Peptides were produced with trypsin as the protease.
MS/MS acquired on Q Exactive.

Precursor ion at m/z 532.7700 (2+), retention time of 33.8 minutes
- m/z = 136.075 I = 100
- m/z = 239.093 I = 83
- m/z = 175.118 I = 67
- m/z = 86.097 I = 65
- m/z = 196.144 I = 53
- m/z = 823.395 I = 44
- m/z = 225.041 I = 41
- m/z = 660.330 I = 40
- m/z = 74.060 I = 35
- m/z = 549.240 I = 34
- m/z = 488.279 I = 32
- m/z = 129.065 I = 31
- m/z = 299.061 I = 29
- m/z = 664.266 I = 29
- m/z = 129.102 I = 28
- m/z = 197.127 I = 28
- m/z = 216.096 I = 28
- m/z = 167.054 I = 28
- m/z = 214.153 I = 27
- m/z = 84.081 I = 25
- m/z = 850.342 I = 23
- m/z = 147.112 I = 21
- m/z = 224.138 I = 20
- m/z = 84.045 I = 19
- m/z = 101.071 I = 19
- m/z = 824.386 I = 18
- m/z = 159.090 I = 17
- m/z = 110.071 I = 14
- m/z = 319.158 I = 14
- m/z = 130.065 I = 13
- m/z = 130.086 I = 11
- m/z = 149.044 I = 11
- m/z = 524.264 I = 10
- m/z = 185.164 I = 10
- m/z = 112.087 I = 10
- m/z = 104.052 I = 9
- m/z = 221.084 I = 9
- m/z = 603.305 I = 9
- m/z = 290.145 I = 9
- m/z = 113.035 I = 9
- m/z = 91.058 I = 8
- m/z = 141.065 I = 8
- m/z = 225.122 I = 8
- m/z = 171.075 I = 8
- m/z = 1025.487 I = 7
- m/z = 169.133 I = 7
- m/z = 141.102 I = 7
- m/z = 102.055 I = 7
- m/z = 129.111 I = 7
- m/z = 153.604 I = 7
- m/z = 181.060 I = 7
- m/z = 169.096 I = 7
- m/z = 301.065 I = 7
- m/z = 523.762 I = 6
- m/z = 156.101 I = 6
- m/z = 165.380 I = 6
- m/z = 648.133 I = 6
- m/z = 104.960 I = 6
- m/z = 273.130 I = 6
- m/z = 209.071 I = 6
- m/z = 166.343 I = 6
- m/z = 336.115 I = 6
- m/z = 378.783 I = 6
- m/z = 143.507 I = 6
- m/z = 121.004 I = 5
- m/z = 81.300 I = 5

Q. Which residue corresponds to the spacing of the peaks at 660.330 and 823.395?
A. Subtraction gives 163.065, which matches the residue mass of tyrosine (Y) (163.063).

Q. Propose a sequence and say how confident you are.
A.
- QLYGDAIER (99%)

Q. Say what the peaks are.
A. immonium E-H2O = 84.045, immonium L/I = 86.097, a1 = 101.071, immonium E = 102.055, immonium R-NH3 = 112.087, immonium Y = 136.075, y1 = 175.118, a2 = 214.153, b2-H2O = 224.138, b2-NH3 = 225.122, internal YGD = 336.115, y4 = 488.279, p-H2O 2+ = 523.762, p-NH3 2+ = 524.264, y5 = 603.305, y6 = 660.330, y7 = 823.395

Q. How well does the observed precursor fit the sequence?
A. Using the theoretical m/z of 532.7722, one obtains an error of -4.1 ppm.